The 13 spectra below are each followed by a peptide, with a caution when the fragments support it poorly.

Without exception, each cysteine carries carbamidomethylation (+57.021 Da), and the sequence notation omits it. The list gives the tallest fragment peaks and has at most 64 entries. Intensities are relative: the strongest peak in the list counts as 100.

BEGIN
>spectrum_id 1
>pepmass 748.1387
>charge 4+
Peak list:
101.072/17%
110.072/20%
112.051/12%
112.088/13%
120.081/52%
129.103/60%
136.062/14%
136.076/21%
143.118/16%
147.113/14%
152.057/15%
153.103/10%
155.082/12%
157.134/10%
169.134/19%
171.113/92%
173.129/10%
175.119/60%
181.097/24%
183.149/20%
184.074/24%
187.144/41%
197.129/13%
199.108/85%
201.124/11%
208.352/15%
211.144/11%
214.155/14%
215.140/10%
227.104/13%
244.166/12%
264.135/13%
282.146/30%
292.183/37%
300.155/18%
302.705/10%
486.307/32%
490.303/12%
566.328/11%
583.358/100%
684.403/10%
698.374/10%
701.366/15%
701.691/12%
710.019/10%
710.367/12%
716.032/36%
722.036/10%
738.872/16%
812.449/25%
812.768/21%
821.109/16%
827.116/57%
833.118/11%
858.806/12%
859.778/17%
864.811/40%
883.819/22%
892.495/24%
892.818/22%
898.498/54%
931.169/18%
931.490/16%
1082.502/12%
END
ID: TPTIS(+79.97)LTRPTETSRPVTATSQTPPLTR
Posterior probability: 0.25
Other contenders: TPTISLTRPT(+79.97)ETSRPVTATSQTPPLTR - 0.10; TPTISLT(+79.97)RPTETSRPVTATSQTPPLTR - 0.10; TPTISLTRPTETS(+79.97)RPVTATSQTPPLTR - 0.10; another sequence or form - 0.45
Peak identities under the best match: 101.072 [imm(Q)], 112.088 [imm(R-NH3)], 171.113 [a2], 175.119 [y1], 181.097 [b2-H2O], 199.108 [b2], 282.146 [b3-H2O], 292.183 [y5++], 300.155 [b3], 486.307 [y4], 566.328 [y5-NH3], 583.358 [y5], 684.403 [y6], 812.449 [y7], 859.778 [y23+++]

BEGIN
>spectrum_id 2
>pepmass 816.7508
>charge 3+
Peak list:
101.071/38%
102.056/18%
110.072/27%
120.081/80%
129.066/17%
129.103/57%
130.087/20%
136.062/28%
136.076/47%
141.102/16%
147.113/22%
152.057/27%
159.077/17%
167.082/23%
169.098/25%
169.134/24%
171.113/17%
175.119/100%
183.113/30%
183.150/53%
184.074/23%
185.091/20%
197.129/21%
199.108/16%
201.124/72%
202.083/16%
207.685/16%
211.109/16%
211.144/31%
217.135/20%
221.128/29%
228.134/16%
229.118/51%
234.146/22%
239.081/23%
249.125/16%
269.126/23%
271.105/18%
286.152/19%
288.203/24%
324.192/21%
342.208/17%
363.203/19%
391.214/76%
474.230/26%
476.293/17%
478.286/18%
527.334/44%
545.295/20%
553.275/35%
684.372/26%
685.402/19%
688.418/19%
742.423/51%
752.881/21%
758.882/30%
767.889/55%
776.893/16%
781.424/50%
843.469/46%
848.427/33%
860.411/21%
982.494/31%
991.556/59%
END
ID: QPLRPIGLGTQNSY(+79.97)TGSAPALAR
Posterior probability: 0.45
Other contenders: QPLRPIGLGTQNS(+79.97)YTGSAPALAR - 0.05; another sequence or form - 0.50
Peak identities under the best match: 101.071 [a1], 136.076 [imm(Y)], 175.119 [y1], 228.134 [int. GLG], 363.203 [y8-NH3++], 478.286 [b4-NH3], 527.334 [y5], 685.402 [y7], 688.418 [b6-NH3], 742.423 [y8], 843.469 [y9]

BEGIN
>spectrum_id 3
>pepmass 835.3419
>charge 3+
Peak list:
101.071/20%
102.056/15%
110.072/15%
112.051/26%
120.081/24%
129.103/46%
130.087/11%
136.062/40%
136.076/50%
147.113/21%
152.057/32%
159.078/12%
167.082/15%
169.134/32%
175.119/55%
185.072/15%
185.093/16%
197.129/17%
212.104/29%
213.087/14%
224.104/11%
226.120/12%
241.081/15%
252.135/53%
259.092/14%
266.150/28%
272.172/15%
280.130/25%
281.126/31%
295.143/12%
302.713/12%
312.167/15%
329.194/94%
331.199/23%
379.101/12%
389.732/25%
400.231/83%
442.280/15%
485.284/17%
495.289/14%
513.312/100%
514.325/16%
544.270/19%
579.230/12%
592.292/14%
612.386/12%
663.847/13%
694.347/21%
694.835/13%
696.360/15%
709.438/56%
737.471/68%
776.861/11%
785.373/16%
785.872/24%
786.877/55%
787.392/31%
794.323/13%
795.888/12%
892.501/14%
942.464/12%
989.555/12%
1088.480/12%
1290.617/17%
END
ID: RSS(+79.97)S(+79.97)VSQYASAQEEIESSSPSK
Posterior probability: 0.15
Other contenders: RS(+79.97)SS(+79.97)VSQYASAQEEIESSSPSK - 0.10; RS(+79.97)S(+79.97)SVSQYASAQEEIESSSPSK - 0.10; RSS(+79.97)SVS(+79.97)QYASAQEEIESSSPSK - 0.05; another sequence or form - 0.60
Peak identities under the best match: 101.071 [imm(Q)], 102.056 [imm(E)], 129.103 [y1-H2O], 130.087 [y1-NH3], 136.076 [imm(Y)], 147.113 [y1], 331.199 [y3], 579.230 [b5-H3PO4], 592.292 [y6], 794.323 [b7-H3PO4]

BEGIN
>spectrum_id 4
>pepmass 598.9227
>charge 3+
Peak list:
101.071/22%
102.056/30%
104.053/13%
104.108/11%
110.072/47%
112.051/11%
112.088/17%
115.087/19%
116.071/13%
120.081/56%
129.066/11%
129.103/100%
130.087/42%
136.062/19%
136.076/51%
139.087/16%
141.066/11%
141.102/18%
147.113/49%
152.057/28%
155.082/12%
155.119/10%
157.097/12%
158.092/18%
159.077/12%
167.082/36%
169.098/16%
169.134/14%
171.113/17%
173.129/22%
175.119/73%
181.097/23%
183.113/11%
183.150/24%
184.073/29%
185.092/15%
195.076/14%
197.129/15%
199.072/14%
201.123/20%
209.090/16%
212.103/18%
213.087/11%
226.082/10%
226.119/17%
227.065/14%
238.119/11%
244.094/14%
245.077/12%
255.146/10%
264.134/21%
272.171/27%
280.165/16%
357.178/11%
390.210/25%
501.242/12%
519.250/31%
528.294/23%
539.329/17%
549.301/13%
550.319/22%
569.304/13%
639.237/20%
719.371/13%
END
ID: (-17.03)-QGSGS(+79.97)QEPLESIEGTGR
Posterior probability: 0.55
Other contenders: (-17.03)-QGS(+79.97)GSQEPLESIEGTGR - 0.25; (-17.03)-QGSGSQEPLES(+79.97)IEGTGR - 0.05
Peak identities under the best match: 101.071 [imm(Q)], 102.056 [imm(E)], 112.088 [imm(R-NH3)], 141.066 [a2], 158.092 [y1-NH3], 175.119 [y1], 390.210 [y4], 501.242 [y5-H2O], 519.250 [y5], 639.237 [b7-H3PO4], 719.371 [y7]

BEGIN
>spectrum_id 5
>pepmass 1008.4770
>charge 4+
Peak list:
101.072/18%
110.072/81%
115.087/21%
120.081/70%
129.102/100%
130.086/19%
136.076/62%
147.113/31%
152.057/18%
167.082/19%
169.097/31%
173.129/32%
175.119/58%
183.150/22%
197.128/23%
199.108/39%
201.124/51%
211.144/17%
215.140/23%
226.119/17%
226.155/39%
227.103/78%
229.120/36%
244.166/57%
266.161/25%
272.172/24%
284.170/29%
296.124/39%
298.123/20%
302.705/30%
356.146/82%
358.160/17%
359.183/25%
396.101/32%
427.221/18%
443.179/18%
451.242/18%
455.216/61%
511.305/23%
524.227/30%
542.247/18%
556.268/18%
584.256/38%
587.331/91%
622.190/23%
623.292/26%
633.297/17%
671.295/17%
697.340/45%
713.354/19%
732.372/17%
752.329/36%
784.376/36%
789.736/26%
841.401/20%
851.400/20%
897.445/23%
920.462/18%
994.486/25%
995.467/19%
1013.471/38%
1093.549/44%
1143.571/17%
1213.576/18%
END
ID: ISPEEVELPMS(+79.97)PEVEVPTPAHEVIQSLGDQSDNIHK
Posterior probability: 0.90
Other contenders: none in contention
Modified residues: phosphorylation on S11
Calculated monoisotopic mass: 4029.8919 Da
Precursor error: -3.2 ppm
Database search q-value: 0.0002
Stretches of unproven order: I1-S2, P3-E4, V6-E7, P9-V16, P17-T18, P19-Q25, S26-L27, G28-D29, S31-D32, N33-I34
Peak identities: 101.072 [imm(Q)], 110.072 [imm(H)], 129.102 [y1-H2O], 130.086 [y1-NH3], 147.113 [y1], 173.129 [a2], 201.124 [b2], 266.161 [y2-H2O], 284.170 [y2], 356.146 [int. PEE], 358.160 [int. EEV], 396.101 [int. PMS(+79.97)], 427.221 [b4], 443.179 [int. SPEE], 455.216 [int. PEEV], 511.305 [y4], 556.268 [b5], 584.256 [int. PEEVE], 633.297 [int. PTPAHE], 697.340 [int. PEEVEL], 713.354 [y6], 784.376 [b7], 841.401 [y7], 897.445 [b8], 994.486 [y18++], 995.467 [y9-H2O], 1013.471 [y9], 1093.549 [y20++], 1213.576 [y11]

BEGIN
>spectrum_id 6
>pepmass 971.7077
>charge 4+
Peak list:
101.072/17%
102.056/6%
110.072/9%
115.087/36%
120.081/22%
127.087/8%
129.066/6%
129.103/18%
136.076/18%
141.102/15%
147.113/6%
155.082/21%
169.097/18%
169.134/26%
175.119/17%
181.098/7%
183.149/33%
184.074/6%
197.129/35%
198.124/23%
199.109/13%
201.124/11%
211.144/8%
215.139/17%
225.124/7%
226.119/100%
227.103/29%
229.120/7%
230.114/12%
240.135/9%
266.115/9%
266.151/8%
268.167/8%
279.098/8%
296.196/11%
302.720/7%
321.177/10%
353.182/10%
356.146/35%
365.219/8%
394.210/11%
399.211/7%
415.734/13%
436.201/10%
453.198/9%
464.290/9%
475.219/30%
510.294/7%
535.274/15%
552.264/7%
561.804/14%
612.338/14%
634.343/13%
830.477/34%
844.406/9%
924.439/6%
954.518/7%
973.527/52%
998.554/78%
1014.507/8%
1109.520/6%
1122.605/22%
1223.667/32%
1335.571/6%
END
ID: ELQGDEKEDT(+79.97)PEPEEPVYDLGPLPQPAPVVVDSSK
Posterior probability: 0.40
Other contenders: ELQGDEKEDTPEPEEPVY(+79.97)DLGPLPQPAPVVVDSSK - 0.20; another sequence or form - 0.40
Peak identities under the best match: 101.072 [imm(Q)], 102.056 [a1], 129.103 [y1-H2O], 136.076 [imm(Y)], 147.113 [y1], 215.139 [a2], 225.124 [b2-H2O], 266.151 [int. PAP], 268.167 [int. LGP], 296.196 [int. PVV], 321.177 [y3], 353.182 [b3-H2O], 356.146 [int. EPE], 365.219 [int. GPLP], 394.210 [int. PQPA], 415.734 [y8++], 436.201 [y4], 453.198 [int. PEPE], 464.290 [int. PAPVV], 475.219 [int. PVYD], 510.294 [int. PVVVD], 535.274 [y5], 552.264 [int. PEEPV], 612.338 [y12++], 634.343 [y6], 998.554 [y10], 1223.667 [y12]

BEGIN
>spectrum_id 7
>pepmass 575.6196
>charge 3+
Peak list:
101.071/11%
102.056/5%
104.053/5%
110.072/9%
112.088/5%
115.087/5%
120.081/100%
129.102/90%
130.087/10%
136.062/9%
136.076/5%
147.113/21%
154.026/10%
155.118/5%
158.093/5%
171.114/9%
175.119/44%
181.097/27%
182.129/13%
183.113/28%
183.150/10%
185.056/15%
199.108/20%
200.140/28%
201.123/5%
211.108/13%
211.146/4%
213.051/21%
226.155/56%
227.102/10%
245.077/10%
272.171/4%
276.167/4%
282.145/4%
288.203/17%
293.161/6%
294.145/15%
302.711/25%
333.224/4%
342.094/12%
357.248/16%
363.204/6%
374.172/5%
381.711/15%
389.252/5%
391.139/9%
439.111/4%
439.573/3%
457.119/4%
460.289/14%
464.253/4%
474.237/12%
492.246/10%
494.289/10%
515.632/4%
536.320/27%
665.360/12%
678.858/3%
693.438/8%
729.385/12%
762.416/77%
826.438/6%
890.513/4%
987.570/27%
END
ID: QVT(+79.97)PTMPKPEFITR
Posterior probability: 0.98
Other contenders: none in contention
Modified residues: phosphorylation on T3
Calculated monoisotopic mass: 1723.8368 Da
Precursor error: +0.1 ppm
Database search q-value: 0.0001
Stretches of unproven order: Q1-T3, P4-M6
Peak identities: 101.071 [a1], 102.056 [imm(E)], 104.053 [imm(M)], 112.088 [imm(R-NH3)], 120.081 [imm(F)], 158.093 [y1-NH3], 175.119 [y1], 200.140 [a2], 211.108 [b2-NH3], 276.167 [y2], 374.172 [int. PEF], 381.711 [y6++], 389.252 [y3], 391.139 [b3-H2O], 439.573 [y11+++], 494.289 [y8++], 536.320 [y4], 665.360 [y5], 762.416 [y6], 890.513 [y7], 987.570 [y8]

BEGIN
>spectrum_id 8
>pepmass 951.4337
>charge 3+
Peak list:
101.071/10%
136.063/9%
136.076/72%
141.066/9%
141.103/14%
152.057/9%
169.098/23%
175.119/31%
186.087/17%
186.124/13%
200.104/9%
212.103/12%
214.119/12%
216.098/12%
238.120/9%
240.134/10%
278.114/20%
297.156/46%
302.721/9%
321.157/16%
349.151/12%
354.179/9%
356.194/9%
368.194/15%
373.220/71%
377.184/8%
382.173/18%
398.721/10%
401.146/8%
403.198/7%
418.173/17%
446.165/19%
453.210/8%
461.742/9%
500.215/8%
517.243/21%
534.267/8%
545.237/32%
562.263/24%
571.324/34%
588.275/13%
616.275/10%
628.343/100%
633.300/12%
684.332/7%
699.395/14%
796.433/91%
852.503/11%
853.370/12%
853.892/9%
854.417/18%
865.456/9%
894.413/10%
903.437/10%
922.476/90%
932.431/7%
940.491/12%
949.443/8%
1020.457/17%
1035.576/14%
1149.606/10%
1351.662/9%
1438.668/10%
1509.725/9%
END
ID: GGAYNVATTNPAQASSDNLGS(+79.97)PAGPTPTR
Posterior probability: 0.99
Other contenders: none in contention
Modified residues: phosphorylation on S21
Calculated monoisotopic mass: 2851.2774 Da
Precursor error: +0.7 ppm
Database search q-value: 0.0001
Stretches of unproven order: G2-A3, N5-V6, T8-N10, P11-L19, G20-S21, P22-A23, P25-T26, P27-T28
Peak identities: 101.071 [imm(Q)], 136.076 [imm(Y)], 141.103 [int. PA-CO], 169.098 [int. PA], 175.119 [y1], 186.087 [b3], 186.124 [int. NV-CO], 200.104 [int. AQ], 212.103 [int. NP], 214.119 [int. NV], 216.098 [int. TN], 278.114 [int. YN], 297.156 [int. PAQ], 321.157 [a4], 349.151 [b4], 356.194 [y3-NH3], 368.194 [int. PAQA], 373.220 [y3], 377.184 [int. YNV], 398.721 [y8++], 446.165 [b5-NH3], 461.742 [y10-H3PO4++], 534.267 [a6], 545.237 [b6-NH3], 562.263 [b6], 571.324 [y5], 616.275 [b7-NH3], 628.343 [y6], 633.300 [b7], 796.433 [y8], 865.456 [y9-H3PO4], 903.437 [y19-H3PO4++], 922.476 [y10-H3PO4], 932.431 [y28+++], 949.443 [b10], 1020.457 [y10], 1149.606 [y12-H3PO4], 1351.662 [y14-H3PO4], 1509.725 [y16-H3PO4]

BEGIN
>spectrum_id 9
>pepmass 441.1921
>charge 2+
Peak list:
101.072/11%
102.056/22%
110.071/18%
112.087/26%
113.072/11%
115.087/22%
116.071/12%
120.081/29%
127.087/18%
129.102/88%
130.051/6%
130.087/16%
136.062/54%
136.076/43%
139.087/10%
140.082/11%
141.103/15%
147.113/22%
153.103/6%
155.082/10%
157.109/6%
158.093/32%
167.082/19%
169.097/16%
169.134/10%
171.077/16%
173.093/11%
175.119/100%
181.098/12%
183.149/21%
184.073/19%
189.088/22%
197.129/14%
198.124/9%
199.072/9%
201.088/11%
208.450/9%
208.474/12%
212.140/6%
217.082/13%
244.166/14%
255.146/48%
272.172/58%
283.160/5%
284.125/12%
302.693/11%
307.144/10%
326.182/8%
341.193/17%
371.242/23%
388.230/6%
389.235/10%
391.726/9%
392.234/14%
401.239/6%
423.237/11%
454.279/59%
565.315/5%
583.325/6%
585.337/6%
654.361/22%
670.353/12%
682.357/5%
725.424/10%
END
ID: (+42.01)-ASELS(+79.97)PR
Posterior probability: 0.99
Other contenders: none in contention
Modified residues: acetylation on the N-terminus and phosphorylation on S5
Calculated monoisotopic mass: 880.3692 Da
Precursor error: +0.5 ppm
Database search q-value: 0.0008
Stretches of unproven order: A1-S2, E3-S5
Peak identities: 102.056 [imm(E)], 112.087 [imm(R-NH3)], 157.109 [y1-H2O], 158.093 [y1-NH3], 173.093 [a2], 175.119 [y1], 201.088 [b2], 255.146 [y2-NH3], 272.172 [y2], 341.193 [y3-H3PO4], 454.279 [y4-H3PO4], 583.325 [y5-H3PO4], 670.353 [y6-H3PO4]

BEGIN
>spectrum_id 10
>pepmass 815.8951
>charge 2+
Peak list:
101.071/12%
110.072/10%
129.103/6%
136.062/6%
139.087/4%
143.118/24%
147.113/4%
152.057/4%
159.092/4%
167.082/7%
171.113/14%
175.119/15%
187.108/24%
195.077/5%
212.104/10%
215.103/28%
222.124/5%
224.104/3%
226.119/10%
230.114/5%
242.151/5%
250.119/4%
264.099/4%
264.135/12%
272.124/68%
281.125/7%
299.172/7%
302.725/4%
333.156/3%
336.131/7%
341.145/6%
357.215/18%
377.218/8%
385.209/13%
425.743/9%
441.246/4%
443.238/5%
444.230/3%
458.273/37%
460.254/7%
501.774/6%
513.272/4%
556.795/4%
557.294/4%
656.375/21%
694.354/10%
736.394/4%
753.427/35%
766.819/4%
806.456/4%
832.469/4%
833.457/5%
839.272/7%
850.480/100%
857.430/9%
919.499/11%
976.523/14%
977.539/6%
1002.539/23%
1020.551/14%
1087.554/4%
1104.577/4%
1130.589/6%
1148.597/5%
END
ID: DVGIQTS(+79.97)PPPTPSVR
Posterior probability: 0.98
Other contenders: none in contention
Modified residues: phosphorylation on S7
Calculated monoisotopic mass: 1629.7764 Da
Precursor error: -0.4 ppm
Stretches of unproven order: D1-V2, T6-S7, P10-T11, P12-V14
Peak identities: 101.071 [imm(Q)], 143.118 [int. GI-CO], 171.113 [int. GI], 175.119 [y1], 187.108 [a2], 212.104 [int. QT-H2O], 215.103 [b2], 230.114 [int. QT], 242.151 [int. IQ], 272.124 [b3], 299.172 [int. GIQ], 357.215 [a4], 377.218 [y7++], 385.209 [b4], 425.743 [y8++], 441.246 [y4-NH3], 458.273 [y4], 460.254 [y9-H3PO4++], 513.272 [b5], 656.375 [y6], 736.394 [y7-NH3], 753.427 [y7], 832.469 [y8-H2O], 833.457 [y8-NH3], 850.480 [y8], 919.499 [y9-H3PO4], 1020.551 [y10-H3PO4], 1148.597 [y11-H3PO4]

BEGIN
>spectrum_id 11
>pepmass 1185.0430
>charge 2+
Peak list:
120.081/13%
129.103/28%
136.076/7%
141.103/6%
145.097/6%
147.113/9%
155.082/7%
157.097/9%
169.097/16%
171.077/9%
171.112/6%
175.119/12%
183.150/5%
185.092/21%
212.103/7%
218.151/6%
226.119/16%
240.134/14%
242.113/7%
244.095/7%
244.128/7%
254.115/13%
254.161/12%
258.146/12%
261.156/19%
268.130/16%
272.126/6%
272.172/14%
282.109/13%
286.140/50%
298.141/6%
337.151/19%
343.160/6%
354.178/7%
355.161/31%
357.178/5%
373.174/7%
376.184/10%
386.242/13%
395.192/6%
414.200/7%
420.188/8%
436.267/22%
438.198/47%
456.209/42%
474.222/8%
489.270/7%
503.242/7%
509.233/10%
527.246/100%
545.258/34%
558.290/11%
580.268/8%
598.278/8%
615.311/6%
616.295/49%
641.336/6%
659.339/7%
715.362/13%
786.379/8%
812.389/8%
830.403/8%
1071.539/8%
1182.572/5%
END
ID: (+42.01)-AATSTAAVDQLAADLGNTS(+79.97)LDNK
Posterior probability: 0.90
Other contenders: (+42.01)-AATSTAAVDQLAADLGNT(+79.97)SLDNK - 0.10
Modified residues: acetylation on the N-terminus and phosphorylation on S19
Calculated monoisotopic mass: 2368.0795 Da
Precursor error: -3.4 ppm
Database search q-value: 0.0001
Stretches of unproven order: A1-A2, Q10-L11, A12-S19
Peak identities under the best match: 129.103 [y1-H2O], 147.113 [y1], 157.097 [a2], 171.112 [int. AV], 185.092 [b2], 244.095 [int. DQ], 244.128 [y2-NH3], 258.146 [a3], 261.156 [y2], 268.130 [b3-H2O], 286.140 [b3], 343.160 [int. VDQ], 355.161 [b4-H2O], 357.178 [int. DQL], 373.174 [b4], 376.184 [y3], 414.200 [int. AVDQ], 456.209 [b5-H2O], 474.222 [b5], 489.270 [y4], 527.246 [b6-H2O], 545.258 [b6], 558.290 [y5-H3PO4], 598.278 [b7-H2O], 616.295 [b7], 659.339 [y6-H3PO4], 715.362 [b8], 812.389 [b9-H2O], 830.403 [b9], 1071.539 [b11]

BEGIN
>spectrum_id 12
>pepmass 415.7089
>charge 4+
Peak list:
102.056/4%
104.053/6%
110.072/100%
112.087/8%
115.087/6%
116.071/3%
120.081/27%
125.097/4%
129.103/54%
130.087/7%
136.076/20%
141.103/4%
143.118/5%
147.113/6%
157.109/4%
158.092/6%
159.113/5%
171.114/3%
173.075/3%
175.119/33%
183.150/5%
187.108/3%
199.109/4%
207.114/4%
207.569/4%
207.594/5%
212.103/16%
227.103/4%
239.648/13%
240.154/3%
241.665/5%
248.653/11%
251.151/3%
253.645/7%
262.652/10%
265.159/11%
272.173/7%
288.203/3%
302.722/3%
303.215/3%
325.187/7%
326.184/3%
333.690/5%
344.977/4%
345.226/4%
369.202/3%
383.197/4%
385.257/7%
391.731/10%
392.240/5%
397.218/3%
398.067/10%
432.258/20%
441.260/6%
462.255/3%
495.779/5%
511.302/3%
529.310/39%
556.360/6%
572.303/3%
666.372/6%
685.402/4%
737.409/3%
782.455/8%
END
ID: RKSS(+79.97)MPNLHPSGIR
Posterior probability: 0.50
Other contenders: RKS(+79.97)SMPNLHPSGIR - 0.50
Peak identities under the best match: 104.053 [imm(M)], 110.072 [imm(H)], 112.087 [imm(R-NH3)], 143.118 [int. GI-CO], 157.109 [y1-H2O], 158.092 [y1-NH3], 171.114 [int. GI], 175.119 [y1], 212.103 [int. PN], 251.151 [int. LH], 265.159 [y5++], 288.203 [y2], 325.187 [int. PNL], 333.690 [y6++], 345.226 [y3], 432.258 [y4], 441.260 [b4-H3PO4], 495.779 [y9++], 511.302 [y5-H2O], 529.310 [y5], 572.303 [b5-H3PO4], 666.372 [y6]

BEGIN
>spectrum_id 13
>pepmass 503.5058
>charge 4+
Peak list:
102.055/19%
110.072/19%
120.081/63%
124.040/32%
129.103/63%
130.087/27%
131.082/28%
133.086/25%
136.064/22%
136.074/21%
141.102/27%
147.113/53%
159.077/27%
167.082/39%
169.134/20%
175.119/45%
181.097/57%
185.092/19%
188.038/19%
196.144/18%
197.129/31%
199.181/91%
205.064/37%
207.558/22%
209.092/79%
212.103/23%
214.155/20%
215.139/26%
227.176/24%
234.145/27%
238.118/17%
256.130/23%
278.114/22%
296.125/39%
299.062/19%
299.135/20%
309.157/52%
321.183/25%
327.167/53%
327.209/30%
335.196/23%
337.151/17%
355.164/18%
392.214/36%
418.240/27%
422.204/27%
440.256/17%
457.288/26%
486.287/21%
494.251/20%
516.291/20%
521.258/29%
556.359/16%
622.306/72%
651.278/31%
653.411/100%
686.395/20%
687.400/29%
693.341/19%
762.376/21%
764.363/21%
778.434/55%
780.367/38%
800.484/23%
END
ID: EGSVPNS(+79.97)PAPSAALPVGRPK
Posterior probability: 0.30
Other contenders: EGS(+79.97)VPNSPAPSAALPVGRPK - 0.25; EGSVPNSPAPS(+79.97)AALPVGRPK - 0.05; another sequence or form - 0.40
Peak identities under the best match: 102.055 [a1], 129.103 [y1-H2O], 130.087 [y1-NH3], 147.113 [y1], 159.077 [a2], 327.209 [y6++], 355.164 [b4-H2O], 457.288 [y4], 556.359 [y5], 653.411 [y6]

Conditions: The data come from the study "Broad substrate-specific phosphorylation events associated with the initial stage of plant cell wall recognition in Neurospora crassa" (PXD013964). Organism(s): Neurospora crassa. Digestion protease: trypsin. Measurements were performed with Q Exactive as the instrument.